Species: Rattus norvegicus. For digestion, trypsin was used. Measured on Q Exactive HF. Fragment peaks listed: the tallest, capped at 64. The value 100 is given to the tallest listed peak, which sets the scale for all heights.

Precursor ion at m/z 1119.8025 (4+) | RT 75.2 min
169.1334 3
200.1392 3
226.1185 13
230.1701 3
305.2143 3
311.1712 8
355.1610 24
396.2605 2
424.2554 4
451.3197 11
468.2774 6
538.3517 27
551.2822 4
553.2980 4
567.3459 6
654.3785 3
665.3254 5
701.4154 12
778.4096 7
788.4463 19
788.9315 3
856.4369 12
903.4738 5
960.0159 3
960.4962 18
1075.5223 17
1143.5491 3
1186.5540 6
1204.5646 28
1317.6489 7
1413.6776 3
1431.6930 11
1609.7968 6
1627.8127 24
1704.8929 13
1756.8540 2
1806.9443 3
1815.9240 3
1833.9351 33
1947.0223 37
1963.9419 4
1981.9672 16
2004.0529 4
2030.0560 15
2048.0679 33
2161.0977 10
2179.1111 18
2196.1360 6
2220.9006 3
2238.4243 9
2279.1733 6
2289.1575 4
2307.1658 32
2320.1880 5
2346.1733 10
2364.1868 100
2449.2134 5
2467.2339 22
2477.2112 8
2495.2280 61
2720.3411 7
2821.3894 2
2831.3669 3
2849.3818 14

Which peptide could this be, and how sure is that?
1) (+304.21)-YVSSDGTEK(+304.21)EEITMQGMPQEPVNIEDGDSYSK(+304.21) (0.99)

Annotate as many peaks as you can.
451.3197 y1 | 538.3517 y2 | 701.4154 y3 | 788.4463 y4 | 903.4738 y5 | 960.4962 y6 | 1075.5223 y7 | 1204.5646 y8 | 1317.6489 y9 | 1431.6930 y10 | 1627.8127 y12 | 1756.8540 y13 | 1981.9672 y15 | 468.2774 b1 | 567.3459 b2 | 654.3785 b3 | 856.4369 b5 | 1143.5491 b8 | 1704.8929 b10 | 1833.9351 b11 | 1947.0223 b12 | 2048.0679 b13 | 2179.1111 b14 | 2307.1658 b15 | 2364.1868 b16 | 2495.2280 b17 | 2720.3411 b19 | 2849.3818 b20 | 1186.5540 y8-H2O | 1413.6776 y10-H2O | 1609.7968 y12-H2O | 1963.9419 y15-H2O | 1815.9240 b11-H2O | 2030.0560 b13-H2O | 2161.0977 b14-H2O | 2289.1575 b15-H2O | 2346.1733 b16-H2O | 2477.2112 b17-H2O | 2831.3669 b20-H2O | 2279.1733 a15 | 2467.2339 a17 | 2821.3894 a20 | 226.1185 int PQ | 311.1712 int PVN | 355.1610 int PQE | 424.2554 int PVNI | 551.2822 int PQEPV | 553.2980 int PVNIE | 665.3254 int PQEPVN | 305.2143 intact tag

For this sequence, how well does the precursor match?
Calculated m/z 1119.8027 implies an error of -0.2 ppm.

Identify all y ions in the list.
y1, y2, y3, y4, y5, y6, y7, y8, y9, y10, y12, y13 and y15.

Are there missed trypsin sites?
The enzyme failed to cut after K9, giving a count of 1.

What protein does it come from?
Ankyrin 2 (Ank2, F1M5N3), residues 3850 to 3881 (not unique: other genes encoding it, 1).